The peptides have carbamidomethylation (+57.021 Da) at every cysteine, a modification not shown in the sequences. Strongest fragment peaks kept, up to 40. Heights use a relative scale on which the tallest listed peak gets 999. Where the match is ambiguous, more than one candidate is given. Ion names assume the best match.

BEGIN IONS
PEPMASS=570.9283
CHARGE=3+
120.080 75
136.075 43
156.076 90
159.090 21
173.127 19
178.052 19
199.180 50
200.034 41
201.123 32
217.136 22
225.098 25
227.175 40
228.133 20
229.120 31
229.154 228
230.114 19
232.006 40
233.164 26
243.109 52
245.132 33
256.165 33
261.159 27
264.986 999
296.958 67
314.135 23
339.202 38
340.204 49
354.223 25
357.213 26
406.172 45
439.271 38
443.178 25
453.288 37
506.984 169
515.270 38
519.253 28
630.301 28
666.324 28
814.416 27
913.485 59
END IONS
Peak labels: [(156.076, "y(1)"), (243.109, "y(2)"), (406.172, "y(3)"), (519.253, "y(4)"), (666.324, "y(5)"), (230.114, "b(2)"), (225.098, "y(2)-18"), (120.080, "imm F"), (136.075, "imm Y")]
Possible peptides:
1. TQPTDEEMLFIYSH - highly likely, 90%
Calculated mass: 1709.7607 Da
Backbone bonds with an ion: 6 of 13
Neutral mass: 1709.763 Da
Peptide ends: one end was not made by the enzyme
Order not shown by the fragments: T1-Q2, P3-L9

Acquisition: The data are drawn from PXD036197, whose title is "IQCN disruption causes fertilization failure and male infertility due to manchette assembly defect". Sample species: Mus musculus. Experimental condition: strain: C57BL/6J; material: testis; time: 8 weeks of age; extract: calmodulin immunoprecipitation eluate. Protease: trypsin. Instrument for these spectra: Q Exactive HF. These are deconvoluted peaks, so an ion of higher charge, the precursor included, can appear at its 1+ m/z.